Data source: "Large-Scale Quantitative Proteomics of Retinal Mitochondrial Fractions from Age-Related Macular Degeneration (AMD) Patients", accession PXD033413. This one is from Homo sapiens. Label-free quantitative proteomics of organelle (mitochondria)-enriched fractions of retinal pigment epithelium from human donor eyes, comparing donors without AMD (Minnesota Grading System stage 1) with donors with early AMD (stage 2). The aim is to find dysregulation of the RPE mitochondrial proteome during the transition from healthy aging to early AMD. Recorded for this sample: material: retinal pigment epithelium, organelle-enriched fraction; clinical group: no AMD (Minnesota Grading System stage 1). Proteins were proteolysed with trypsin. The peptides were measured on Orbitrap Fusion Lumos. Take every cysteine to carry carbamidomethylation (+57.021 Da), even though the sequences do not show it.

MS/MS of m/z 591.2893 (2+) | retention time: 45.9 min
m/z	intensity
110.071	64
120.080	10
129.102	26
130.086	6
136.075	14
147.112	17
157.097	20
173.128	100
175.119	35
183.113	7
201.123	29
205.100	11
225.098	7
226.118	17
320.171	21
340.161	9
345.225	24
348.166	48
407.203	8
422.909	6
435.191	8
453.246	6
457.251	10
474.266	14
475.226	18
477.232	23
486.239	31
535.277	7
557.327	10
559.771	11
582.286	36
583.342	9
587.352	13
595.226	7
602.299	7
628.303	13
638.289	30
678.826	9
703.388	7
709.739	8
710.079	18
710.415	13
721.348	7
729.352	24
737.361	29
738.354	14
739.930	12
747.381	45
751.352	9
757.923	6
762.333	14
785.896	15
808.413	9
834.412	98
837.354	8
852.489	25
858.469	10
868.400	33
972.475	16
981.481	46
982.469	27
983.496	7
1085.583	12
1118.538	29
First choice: (pyro)-QVHSCLEGLR
Certainty: very strong, 99%
Alternative assignments: none found
Modified residues: cyclisation to pyroglutamate on the N-terminus
Calculated monoisotopic mass: 1180.5659 Da
Precursor error: -1.6 ppm
Share of listed intensity explained: 37%
Cleavages seen: 7 of 9
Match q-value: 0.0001
Residues the ladder does not order: Q1-V2, G8-L9
Ion assignments: 834.412 (y7), 110.071 (immonium H), 348.166 (b3), 747.381 (y6), 582.286 (precursor-H2O²⁺), 175.119 (y1), 486.239 (y8²⁺), 345.225 (y3), 477.232 (y8-H2O²⁺), 320.171 (a3), 474.266 (y4), 587.352 (y5), 837.354 (b7), 595.226 (b5), 183.113 (a2)
Likely co-fragmented peptide: SLITTHHLMVYGNER [z=3] - 201.123 (b2), 475.226 (y4), 638.289 (y5), 737.361 (y6), 868.400 (y7), 981.481 (y8), 1118.538 (y9)